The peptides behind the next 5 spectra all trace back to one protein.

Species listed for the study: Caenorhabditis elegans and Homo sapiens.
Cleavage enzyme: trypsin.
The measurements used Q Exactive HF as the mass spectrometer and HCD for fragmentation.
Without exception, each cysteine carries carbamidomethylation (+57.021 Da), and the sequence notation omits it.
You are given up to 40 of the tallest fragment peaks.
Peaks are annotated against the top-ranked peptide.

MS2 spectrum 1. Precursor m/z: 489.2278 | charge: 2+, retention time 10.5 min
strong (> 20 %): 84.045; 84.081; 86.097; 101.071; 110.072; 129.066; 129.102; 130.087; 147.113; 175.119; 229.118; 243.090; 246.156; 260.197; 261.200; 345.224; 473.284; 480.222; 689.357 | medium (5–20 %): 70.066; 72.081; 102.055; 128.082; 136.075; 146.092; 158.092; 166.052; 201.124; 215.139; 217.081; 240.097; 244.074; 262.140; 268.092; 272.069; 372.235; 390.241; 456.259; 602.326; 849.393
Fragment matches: 175.119: y1+ +R, 246.156: y2+ +A, 345.224: y3+ +V, 473.284: y4+ +Q, 602.326: y5+ +E, 689.357: y6+ +S, 849.393: y7+ +C, 158.092: y1-NH3+, 456.259: y4-NH3+, 272.069: b2-NH3+, 101.071: a1+, 480.222: precursor-H2O++, 72.081: immonium V, 84.045: immonium E-H2O, 102.055: immonium E
Interpretation: QCSEQVAR [99%]

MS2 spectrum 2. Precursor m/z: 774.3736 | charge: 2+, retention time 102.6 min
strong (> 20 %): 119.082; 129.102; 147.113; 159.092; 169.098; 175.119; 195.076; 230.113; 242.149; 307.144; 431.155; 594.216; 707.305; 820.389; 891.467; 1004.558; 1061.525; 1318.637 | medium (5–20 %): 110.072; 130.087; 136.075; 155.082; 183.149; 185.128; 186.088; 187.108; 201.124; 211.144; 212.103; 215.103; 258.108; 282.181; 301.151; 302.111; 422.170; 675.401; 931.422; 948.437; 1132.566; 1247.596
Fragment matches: 147.113: y1+ +K, 307.144: y2+ +C, 422.170: y3+ +D, 594.216: y5+ +GD, 707.305: y6+ +L, 820.389: y7+ +I, 948.437: y8+ +Q, 1061.525: y9+ +L, 1132.566: y10+ +A, 1247.596: y11+ +D, 1318.637: y12+ +A, 230.113: b2+ +TQ, 301.151: b3+ +A, 129.102: y1-H2O+, 130.087: y1-NH3+, 931.422: y8-NH3+, 212.103: b2-H2O+, 185.128: internal AL, 242.149: internal LQ, 258.108: internal ADA
Interpretation: TQADALQILGDDCK [99%]

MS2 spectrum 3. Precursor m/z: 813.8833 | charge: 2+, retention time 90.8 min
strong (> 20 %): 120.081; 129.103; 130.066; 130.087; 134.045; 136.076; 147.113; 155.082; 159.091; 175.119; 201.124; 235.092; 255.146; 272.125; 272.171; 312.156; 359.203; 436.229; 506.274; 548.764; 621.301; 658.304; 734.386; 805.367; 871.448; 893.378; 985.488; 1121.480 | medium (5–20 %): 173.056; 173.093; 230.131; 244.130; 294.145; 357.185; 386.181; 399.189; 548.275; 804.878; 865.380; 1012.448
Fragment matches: 175.119: y1+ +R, 272.171: y2+ +P, 359.203: y3+ +S, 506.274: y4+ +F, 621.301: y5+ +D, 734.386: y6+ +I, 871.448: y7+ +H, 436.229: y7++, 985.488: y8+ +N, 658.304: y11++ +SDQ, 312.156: b3+ +(pyro)-QSI, 399.189: b4+ +S, 893.378: b8+, 1121.480: b10+ +ID, 255.146: y2-NH3+, 548.275: y9-H2O++, 548.764: y9-NH3++, 294.145: b3-H2O+, 865.380: a8+, 804.878: precursor-H2O++, 805.367: precursor-NH3++, 201.124: internal SI, 120.081: immonium F
Interpretation: (pyro)-QSISDQNHIDFSPR [99%]

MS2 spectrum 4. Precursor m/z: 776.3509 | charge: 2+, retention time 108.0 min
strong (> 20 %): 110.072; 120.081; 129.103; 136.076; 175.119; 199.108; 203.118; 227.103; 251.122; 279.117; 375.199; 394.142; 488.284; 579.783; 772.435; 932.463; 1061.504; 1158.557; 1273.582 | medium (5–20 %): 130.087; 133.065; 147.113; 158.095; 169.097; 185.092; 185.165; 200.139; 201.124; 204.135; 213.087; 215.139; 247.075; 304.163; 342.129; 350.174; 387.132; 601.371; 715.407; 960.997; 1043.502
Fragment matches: 175.119: y1+ +R, 304.163: y2+ +E, 375.199: y3+ +A, 488.284: y4+ +L, 601.371: y5+ +L, 715.407: y6+ +N, 772.435: y7+ +G, 932.463: y8+ +C, 1061.504: y9+ +E, 1158.557: y10+ +P, 579.783: y10++, 1273.582: y11+ +D, 279.117: b2+ +FM, 394.142: b3+ +D, 158.095: y1-NH3+, 1043.502: y9-H2O+, 251.122: a2+, 185.092: internal DP-CO, 199.108: internal PE-CO, 213.087: internal DP, 227.103: internal PE, 247.075: internal MD, 342.129: internal DPE, 387.132: internal PEC, 120.081: immonium F
Interpretation: FMDPECGNLLAER [99%]

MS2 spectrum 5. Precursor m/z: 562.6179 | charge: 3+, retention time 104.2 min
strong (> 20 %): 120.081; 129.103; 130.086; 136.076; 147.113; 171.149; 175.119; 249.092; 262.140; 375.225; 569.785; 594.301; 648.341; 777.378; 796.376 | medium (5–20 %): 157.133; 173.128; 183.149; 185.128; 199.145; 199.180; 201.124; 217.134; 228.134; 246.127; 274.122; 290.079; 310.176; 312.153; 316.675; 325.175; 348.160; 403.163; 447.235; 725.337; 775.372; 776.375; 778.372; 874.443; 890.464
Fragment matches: 147.113: y1+ +K, 262.140: y2+ +D, 375.225: y3+ +L, 648.341: y5+ +CI, 777.378: y6+ +E, 890.464: y7+ +L, 594.301: b6+, 725.337: b7+ +M, 796.376: b8+ +A, 129.103: y1-H2O+, 130.086: y1-NH3+, 778.372: b8-H2O+, 403.163: internal LEC
Interpretation: VAHTQGMALECILDK [99%]

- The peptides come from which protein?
  Golgi apparatus protein 1 homolog (F14E5.2, Q19459, Caenorhabditis elegans).

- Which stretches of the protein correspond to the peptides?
  VAHTQGMALECILDK (188-202), TQADALQILGDDCK (209-222), FMDPECGNLLAER (276-288), QSISDQNHIDFSPR (936-949), QCSEQVAR (1014-1021).

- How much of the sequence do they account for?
  Covered: 64 of 1149 residues = 6%.